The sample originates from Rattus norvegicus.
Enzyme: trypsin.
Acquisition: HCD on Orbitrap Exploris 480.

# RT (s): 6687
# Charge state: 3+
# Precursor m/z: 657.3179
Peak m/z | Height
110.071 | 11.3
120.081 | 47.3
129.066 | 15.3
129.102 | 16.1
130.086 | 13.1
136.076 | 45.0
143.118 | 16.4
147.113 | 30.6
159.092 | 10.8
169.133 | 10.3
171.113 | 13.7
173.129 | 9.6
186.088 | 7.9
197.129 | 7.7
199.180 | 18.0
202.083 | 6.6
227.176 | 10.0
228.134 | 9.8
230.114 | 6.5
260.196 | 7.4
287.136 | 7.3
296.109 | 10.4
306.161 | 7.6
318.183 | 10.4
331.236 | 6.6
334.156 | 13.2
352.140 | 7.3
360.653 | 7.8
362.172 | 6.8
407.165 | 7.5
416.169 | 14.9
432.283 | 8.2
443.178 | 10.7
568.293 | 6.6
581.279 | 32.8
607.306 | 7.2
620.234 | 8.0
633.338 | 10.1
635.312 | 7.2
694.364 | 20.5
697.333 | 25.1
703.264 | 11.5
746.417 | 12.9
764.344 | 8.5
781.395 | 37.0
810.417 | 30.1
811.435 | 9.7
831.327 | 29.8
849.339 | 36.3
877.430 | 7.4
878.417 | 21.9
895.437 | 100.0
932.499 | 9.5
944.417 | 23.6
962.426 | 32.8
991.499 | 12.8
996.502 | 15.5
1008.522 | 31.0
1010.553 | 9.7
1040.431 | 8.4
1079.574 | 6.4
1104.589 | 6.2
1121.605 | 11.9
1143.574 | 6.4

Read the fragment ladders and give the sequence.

The neutral mass is 1968.932 Da for the 3+ precursor at m/z 657.3179.

y series, read from the C-terminus, starting from water plus a proton (19.018):
y1 147.113: +128.095 = K
y2 260.196: +113.083 = L/I
y3 331.236: +71.040 = A
y4 432.283: +101.047 = T
y5 581.279: +148.996 = C(+45.99)
y6 694.364: +113.085 = L/I
y7 781.395: +87.031 = S
y8 895.437: +114.042 = N
y9 1008.522: +113.085 = L/I
y10 1121.605: +113.083 = L/I
Between the last y ion and the whole peptide (MH+): 848.33 = a gap, left open

b fragments, read from the N-terminus, starting with one proton (1.007):
b ion 129.066: +128.059 = possibly Q, or A + G (order not shown)
b ion 186.088: +57.022 = G
b ion 287.136: +101.048 = T
b ion 620.234: +333.098 = possibly M(+15.99) + W (order not shown)
b ion 849.339: +229.105 = possibly Q + T (order not shown)
b ion 962.426: +113.087 = L/I

Combined: (128.059 Da)GT(333.098 Da)(229.105 Da)LLNSLC(+45.99)TALK. These steps give only the mass of each gap. L stands for leucine or isoleucine, which have the same mass.

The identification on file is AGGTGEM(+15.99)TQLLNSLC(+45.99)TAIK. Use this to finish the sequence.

AG accounts for the 128.059 gap (calc. 128.059).
GEM(+15.99) accounts for the 333.098 gap (calc. 333.099).
TQ accounts for the 229.105 gap (calc. 229.106).
Its calculated mass is 1968.932 Da, and the precursor gives 1968.932.

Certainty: 0.99
Annotation: 147.113 -> y1, 260.196 -> y2, 331.236 -> y3, 432.283 -> y4, 581.279 -> y5, 694.364 -> y6, 781.395 -> y7, 895.437 -> y8, 1008.522 -> y9, 1121.605 -> y10, 129.066 -> b2, 186.088 -> b3, 287.136 -> b4, 620.234 -> b7, 849.339 -> b9, 962.426 -> b10, 129.102 -> y1-H2O, 130.086 -> y1-NH3, 877.430 -> y8-H2O, 878.417 -> y8-NH3, 991.499 -> y9-NH3, 1104.589 -> y10-NH3, 831.327 -> b9-H2O, 944.417 -> b10-H2O, 199.180 -> int. LL-CO, 202.083 -> int. NS, 227.176 -> int. LL, 228.134 -> int. LN, 230.114 -> int. TQ